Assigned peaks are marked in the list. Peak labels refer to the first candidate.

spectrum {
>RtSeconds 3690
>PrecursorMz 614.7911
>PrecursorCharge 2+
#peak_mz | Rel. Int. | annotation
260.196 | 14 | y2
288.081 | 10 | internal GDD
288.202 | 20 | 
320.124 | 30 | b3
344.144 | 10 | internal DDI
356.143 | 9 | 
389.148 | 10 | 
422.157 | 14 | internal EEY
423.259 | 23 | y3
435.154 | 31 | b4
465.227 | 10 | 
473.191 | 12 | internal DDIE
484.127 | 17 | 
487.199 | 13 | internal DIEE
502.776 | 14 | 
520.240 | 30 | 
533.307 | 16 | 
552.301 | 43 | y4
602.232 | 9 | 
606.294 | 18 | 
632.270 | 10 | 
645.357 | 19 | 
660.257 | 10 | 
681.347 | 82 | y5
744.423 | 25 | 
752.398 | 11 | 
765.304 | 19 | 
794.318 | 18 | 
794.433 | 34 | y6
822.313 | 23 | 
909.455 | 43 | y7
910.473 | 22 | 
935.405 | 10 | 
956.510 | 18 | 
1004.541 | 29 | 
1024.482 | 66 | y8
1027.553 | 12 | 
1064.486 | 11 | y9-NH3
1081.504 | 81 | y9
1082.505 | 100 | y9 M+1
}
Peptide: FGDDIEEYIK - 0.99
Molecular formula: C56H81N11O20; Monoisotopic mass: 1227.5659 Da; Mass error: +1.4 ppm; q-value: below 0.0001; Order not shown by the fragments: I9-K10

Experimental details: Sample source (organism): Adineta vaga. Digested with trypsin. Data acquired on timsTOF Pro.